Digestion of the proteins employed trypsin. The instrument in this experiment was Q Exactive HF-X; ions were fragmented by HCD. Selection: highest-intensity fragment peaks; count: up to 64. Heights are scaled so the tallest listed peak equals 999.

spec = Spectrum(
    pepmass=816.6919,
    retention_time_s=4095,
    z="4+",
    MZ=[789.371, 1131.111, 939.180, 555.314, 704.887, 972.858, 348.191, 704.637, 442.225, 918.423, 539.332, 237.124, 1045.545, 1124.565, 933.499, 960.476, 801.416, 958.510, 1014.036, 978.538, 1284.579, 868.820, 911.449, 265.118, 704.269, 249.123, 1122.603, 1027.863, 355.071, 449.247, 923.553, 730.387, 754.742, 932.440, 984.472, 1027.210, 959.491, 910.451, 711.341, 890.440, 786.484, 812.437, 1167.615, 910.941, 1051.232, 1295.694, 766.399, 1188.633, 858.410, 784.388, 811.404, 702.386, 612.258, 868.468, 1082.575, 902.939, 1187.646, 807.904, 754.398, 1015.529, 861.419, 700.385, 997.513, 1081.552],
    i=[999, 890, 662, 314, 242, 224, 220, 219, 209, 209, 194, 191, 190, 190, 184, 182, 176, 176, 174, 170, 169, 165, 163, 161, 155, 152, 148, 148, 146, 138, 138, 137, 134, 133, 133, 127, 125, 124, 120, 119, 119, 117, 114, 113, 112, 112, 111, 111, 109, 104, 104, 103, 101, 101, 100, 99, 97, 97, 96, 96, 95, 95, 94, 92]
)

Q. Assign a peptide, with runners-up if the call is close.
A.
1. LAYTPDTKIPHAGTFEIIKEDHTLGNLLR - very high

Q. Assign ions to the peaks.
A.
  348.191 b3
  449.247 b4
  555.314 y5-NH3
  704.887 y12++
  754.398 y20+++
  786.484 y7
  812.437 p-NH3++++
  868.468 y23+++
  923.553 y8
  939.180 y25+++
  972.858 y26+++
  978.538 y17++
  1014.036 y18++
  1027.210 y27+++
  1082.575 y19++
  1122.603 y20-NH3++
  1131.111 y20++
  1167.615 y10
  1187.646 y21++
  1295.694 y11

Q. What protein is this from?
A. RNA polymerase II core subunit (Esi_0552_0011, D7G4D0), residues 66 to 94.

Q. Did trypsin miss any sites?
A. The missed-cleavage count is 2, with no cut after K8 and K19.

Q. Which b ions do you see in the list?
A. b3 and b4.

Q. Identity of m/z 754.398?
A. That's y20+++ at m/z 754.398, in other words the last 20 residues (PHAGTFEIIKEDHTLGNLLR), charge 3+.